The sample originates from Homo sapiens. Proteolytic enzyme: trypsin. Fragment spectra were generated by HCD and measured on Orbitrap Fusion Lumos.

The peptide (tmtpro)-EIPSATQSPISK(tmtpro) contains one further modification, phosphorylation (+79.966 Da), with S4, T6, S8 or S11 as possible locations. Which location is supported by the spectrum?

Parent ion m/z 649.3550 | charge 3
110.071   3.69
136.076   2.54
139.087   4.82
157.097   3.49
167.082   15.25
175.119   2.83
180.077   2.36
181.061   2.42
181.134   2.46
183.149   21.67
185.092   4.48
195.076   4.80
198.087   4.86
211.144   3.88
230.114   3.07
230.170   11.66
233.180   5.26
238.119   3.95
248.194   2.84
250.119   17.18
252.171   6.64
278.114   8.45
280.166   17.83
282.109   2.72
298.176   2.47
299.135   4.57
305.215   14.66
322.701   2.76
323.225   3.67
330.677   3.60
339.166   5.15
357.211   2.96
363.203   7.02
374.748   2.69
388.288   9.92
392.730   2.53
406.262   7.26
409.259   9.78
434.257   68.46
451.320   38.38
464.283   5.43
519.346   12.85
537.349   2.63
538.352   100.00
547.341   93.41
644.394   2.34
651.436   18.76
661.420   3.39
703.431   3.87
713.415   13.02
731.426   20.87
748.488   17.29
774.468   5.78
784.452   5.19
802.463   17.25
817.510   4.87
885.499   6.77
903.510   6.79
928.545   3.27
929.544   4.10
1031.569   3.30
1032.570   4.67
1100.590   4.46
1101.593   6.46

The signal assigned to b6 at 903.510 and b7 at 1031.569 is compatible with S8 and not with T6. y2 at 538.352, y3 at 651.436 and y4 at 748.488 can be explained by S8 but not by S11. There is a fit between b4 at 731.426, b5 at 802.463 and b6 at 903.510 and S8, and none between b4 at 731.426, b5 at 802.463 and b6 at 903.510 and S4. S8 is the site: (tmtpro)-EIPSATQS(ph)PISK(tmtpro).

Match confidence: firm
Labelled peaks:
m/z 538.352: y2
m/z 547.341: b2
m/z 434.257: b1
m/z 451.320: y1
m/z 183.149: int(IP-CO)
m/z 731.426: b4
m/z 651.436: y3
m/z 280.166: int(IPS-H2O)
m/z 748.488: y4
m/z 802.463: b5
m/z 167.082: int(PS-H2O)
m/z 305.215: tag ion
m/z 713.415: b4-H2O
m/z 519.346: a2
m/z 409.259: y5-H3PO4++
m/z 406.262: a1
m/z 903.510: b6
m/z 885.499: b6-H2O
m/z 774.468: a5
m/z 784.452: b5-H2O
m/z 817.510: y5-H3PO4
m/z 185.092: int(PS)
m/z 1100.590: b8-H3PO4
m/z 211.144: int(IP)
m/z 703.431: a4
m/z 157.097: int(PS-CO)
m/z 1031.569: b7
m/z 230.114: int(TQ)
m/z 374.748: y4++
m/z 298.176: int(IPS)
m/z 644.394: b3